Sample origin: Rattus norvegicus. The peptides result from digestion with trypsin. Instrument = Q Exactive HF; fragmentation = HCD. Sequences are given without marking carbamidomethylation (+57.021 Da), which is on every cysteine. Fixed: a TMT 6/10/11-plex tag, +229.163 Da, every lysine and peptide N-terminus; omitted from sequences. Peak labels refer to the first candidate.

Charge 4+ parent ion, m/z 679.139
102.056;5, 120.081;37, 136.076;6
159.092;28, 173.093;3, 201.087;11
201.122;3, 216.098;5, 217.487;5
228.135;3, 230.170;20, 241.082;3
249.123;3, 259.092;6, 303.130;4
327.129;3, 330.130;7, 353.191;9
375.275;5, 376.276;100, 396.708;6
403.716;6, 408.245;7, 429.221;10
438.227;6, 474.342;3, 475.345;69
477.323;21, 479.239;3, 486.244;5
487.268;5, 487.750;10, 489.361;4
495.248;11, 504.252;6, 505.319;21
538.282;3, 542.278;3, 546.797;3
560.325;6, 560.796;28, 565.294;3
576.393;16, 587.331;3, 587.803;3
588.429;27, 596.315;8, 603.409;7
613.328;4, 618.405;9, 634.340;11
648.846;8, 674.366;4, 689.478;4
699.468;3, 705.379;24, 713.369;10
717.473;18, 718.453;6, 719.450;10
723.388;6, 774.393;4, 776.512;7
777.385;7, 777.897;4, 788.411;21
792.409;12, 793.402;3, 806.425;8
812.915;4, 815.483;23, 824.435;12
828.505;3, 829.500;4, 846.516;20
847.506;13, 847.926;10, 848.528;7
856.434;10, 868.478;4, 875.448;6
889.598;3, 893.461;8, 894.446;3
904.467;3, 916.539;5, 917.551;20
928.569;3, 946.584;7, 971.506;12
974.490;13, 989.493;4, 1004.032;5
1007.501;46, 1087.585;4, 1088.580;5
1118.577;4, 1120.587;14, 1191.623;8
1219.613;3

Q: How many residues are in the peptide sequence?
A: 21 residues.

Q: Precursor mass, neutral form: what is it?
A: Applying (m/z − 1.00728) × 4 yields 2712.527 Da.

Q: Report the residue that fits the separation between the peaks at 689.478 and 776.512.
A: Observed 87.034, residue mass 87.032, matched to serine (S).

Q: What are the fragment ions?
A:
102.056  E immonium
230.170  tag ion
376.276  y(1)
477.323  y(2)
576.393  y(3)
613.328  b(9) 2+
648.846  b(10) 2+
689.478  y(4)
713.369  b(11) 2+
776.512  y(5)
812.915  b(13) 2+
847.926  b(14)-NH3 2+
856.434  b(14) 2+
889.598  y(6)
904.467  b(15)-NH3 2+
1004.032  b(17)-H2O 2+

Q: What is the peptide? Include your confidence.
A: RNQDLAPNSAEQASILSLVTK
Assignment confidence: 99%
Probably co-isolated: GSVNSNWIVGATLEK/3 at m/z 678.39, with y(2) 505.319, b(4) 587.331, y(3) 618.405, b(5) 674.366, y(4) 719.450, b(6) 788.411, y(6) 847.506, y(7) 946.584, b(7) 974.490